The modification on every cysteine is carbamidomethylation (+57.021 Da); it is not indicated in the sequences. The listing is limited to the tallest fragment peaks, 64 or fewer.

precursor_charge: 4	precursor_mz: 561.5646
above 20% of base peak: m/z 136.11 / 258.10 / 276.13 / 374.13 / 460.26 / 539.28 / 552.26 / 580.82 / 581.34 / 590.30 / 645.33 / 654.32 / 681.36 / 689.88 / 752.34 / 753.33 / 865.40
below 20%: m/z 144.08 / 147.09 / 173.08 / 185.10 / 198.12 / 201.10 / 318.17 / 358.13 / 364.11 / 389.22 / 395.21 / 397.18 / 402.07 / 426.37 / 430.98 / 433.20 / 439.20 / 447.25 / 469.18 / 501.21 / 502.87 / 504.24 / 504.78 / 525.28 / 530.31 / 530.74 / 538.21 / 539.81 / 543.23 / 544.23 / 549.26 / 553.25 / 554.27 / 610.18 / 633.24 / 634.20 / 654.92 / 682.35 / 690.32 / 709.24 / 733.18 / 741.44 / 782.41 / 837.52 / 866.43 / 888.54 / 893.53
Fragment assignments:
* 136.11 = Y immonium
* 147.09 = y_1
* 258.10 = y_2-18
* 276.13 = y_2
* 389.22 = y_3
* 447.25 = b_8^2+
* 539.28 = b_10^2+ or a_5
* 549.26 = b_5-18
* 552.26 = y_4
* 553.25 = y_4 M+1
* 654.32 = b_12^2+
* 681.36 = y_5
* 682.35 = y_5 M+1
* 689.88 = b_13^2+
* 752.34 = y_6
* 753.33 = y_6 M+1
* 865.40 = y_7
* 866.43 = y_7 M+1
* 893.53 = b_8
Peptide matches: {"RQGKPVVQLATEAIAEYLEK": "firm, 99%"}
Chemical formula: C100H167N27O31
Share of listed intensity explained: 43%
Protein's organism: Trichodesmium erythraeum
Measured neutral mass: 2242.229 Da

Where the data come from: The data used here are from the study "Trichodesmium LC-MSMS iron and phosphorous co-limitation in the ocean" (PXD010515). Sample: Trichodesmium erythraeum IMS101. Recorded for this sample: strain: IMS101. The peptides come from proteins digested with trypsin. For these measurements the instrument was Orbitrap Fusion. MS2 resolution: low (0.5 m/z tolerance).